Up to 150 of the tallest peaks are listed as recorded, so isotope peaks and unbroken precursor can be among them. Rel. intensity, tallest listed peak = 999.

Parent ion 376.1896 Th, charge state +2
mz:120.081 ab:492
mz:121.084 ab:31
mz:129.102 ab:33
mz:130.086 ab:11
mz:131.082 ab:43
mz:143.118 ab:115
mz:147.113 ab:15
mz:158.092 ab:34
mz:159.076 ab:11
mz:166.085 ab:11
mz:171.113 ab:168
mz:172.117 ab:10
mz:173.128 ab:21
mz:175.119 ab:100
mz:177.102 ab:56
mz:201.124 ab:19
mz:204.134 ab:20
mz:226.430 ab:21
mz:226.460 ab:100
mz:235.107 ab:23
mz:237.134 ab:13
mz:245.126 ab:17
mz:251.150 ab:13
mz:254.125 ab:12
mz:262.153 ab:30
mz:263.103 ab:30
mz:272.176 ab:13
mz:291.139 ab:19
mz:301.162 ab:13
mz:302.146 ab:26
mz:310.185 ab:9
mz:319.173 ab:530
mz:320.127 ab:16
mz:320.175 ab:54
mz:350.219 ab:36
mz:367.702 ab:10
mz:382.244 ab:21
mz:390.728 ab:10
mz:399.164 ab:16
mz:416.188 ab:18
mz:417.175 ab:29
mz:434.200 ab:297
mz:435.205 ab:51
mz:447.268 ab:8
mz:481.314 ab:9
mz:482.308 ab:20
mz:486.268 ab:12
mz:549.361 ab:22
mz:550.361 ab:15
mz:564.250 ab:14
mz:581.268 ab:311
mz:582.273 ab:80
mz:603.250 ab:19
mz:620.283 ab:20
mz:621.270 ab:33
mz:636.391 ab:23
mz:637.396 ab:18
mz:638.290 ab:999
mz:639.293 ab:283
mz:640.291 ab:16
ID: LGFDGSR (confidence 99%)
Modifications: none
Molecular formula: C32H50N10O11
Calculated mass: 750.3661 Da
Matched intensity: 84%
Cleavages seen: 6 of 6
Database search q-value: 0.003
Protein: Collagen alpha-3(VI) chain (COL6A3, P12111)
Organism: Homo sapiens
Observed mass: 750.365 Da
Peptide ends: one end was not made by the enzyme
What each peak is:
638.290 → y6
319.173 → y3
120.081 → imm F
581.268 → y5
434.200 → y4
639.293 → y6 M+1
171.113 → b2
143.118 → a2
175.119 → y1
582.273 → y5 M+1
320.175 → y3 M+1
435.205 → y4 M+1
158.092 → y1-17
121.084 → imm F M+1
263.103 → internal-FD
262.153 → y2
417.175 → y4-17
302.146 → y3-17
235.107 → internal-FD-28
620.283 → y6-18
291.139 → y5^2+
416.188 → y4-18
245.126 → y2-17
640.291 → y6 M+2
320.127 → internal-GFD
301.162 → y3-18
172.117 → b2 M+1

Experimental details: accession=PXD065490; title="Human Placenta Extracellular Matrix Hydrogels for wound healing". Sample species: Homo sapiens. Sample details: material: decellularized placental extracellular matrix. The digesting enzyme was trypsin. The peptides were measured on Orbitrap Exploris 480.